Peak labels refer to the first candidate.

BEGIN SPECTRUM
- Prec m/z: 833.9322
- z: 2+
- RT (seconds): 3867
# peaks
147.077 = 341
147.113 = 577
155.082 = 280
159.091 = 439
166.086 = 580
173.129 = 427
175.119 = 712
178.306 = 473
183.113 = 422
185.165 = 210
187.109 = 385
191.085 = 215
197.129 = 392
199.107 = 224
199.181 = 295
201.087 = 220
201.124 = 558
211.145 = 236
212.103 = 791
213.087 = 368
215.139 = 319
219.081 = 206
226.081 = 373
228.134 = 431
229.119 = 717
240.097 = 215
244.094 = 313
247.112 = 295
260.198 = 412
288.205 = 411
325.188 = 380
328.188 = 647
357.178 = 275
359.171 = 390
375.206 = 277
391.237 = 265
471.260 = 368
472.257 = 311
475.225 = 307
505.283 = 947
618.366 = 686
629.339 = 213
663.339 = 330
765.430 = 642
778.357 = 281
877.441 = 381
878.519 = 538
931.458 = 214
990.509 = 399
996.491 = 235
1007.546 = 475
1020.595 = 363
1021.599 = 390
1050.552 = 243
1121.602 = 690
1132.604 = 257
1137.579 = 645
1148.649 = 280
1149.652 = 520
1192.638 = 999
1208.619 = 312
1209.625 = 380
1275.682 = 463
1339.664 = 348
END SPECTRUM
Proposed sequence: not identified
Precursor neutral mass: 1665.850 Da

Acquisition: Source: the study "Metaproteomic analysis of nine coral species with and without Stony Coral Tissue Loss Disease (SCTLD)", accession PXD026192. Recorded for this sample: organism: Pseudodiploria clivosa; material: coral nubbin (tissue with skeleton). For digestion, trypsin was used. The data come from Orbitrap Fusion Lumos.